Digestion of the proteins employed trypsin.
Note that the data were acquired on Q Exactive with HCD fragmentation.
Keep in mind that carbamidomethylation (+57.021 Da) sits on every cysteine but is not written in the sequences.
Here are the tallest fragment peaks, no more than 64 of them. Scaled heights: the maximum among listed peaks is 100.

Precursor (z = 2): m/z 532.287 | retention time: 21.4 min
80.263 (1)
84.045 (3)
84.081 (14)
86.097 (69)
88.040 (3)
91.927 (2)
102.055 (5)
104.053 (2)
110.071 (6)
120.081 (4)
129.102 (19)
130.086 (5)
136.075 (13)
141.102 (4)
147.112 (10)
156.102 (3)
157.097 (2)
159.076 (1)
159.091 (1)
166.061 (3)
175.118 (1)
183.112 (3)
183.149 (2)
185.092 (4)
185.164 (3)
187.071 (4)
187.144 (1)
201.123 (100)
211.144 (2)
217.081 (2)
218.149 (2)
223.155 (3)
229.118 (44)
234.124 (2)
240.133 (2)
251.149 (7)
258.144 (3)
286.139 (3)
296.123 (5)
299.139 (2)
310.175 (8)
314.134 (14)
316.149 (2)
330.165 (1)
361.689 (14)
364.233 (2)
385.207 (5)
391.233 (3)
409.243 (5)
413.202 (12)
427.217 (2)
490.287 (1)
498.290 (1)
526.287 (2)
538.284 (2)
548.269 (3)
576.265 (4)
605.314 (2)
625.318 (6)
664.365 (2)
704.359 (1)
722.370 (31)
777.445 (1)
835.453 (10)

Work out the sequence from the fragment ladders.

The neutral mass of the precursor (m/z 532.287, 2+) is 1062.559 Da.

Starting from water plus a proton (19.018), the y series reads from the C-terminus:
y1 147.112: +128.094 = K
y2 310.175: +163.063 = Y
y3 409.243: +99.068 = V
y4 538.284: +129.041 = E
y5 625.318: +87.034 = S
y6 722.370: +97.052 = P
y7 835.453: +113.083 = L/I
The whole peptide (MH+) lies 228.11 above the last y ion, matching a gap that could be D + L/I, or E + V

b series, N-terminal end first, starting from the mass of a proton (1.007):
b2 229.118: +228.111 = a gap that could be D + L/I, or E + V, or M + P
b 526.287: +297.169 = residues left unassigned

From these steps alone: [gap 228.111]LPSEVYK. Read L as L or I.

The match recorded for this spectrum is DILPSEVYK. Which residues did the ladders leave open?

228.111 = DI (calculated 228.111)
Its calculated mass is 1062.560 Da, and the precursor gives 1062.559.

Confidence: 0.99
Labelled peaks:
84.045  immonium E-H2O
84.081  immonium K-NH3
86.097  immonium L/I
88.040  a1
102.055  immonium E
129.102  y1-H2O
130.086  y1-NH3
136.075  immonium Y
147.112  y1
157.097  internal PS-CO
183.149  internal LP-CO
185.092  internal PS
201.123  a2
211.144  internal LP
217.081  internal SE
229.118  b2
296.123  internal PSE-H2O
310.175  y2
314.134  internal PSE
316.149  internal SEV
361.689  y6++
409.243  y3
413.202  internal PSEV
427.217  internal LPSE
498.290  a5
526.287  b5
538.284  y4
576.265  internal PSEVY
625.318  y5
704.359  y6-H2O
722.370  y6
835.453  y7
Likely interfering peptide: GEVISVSPFK, charge 2, m/z 531.80; its peaks: b2 187.071, b3 286.139, y3 391.233, y6 664.365, y7 777.445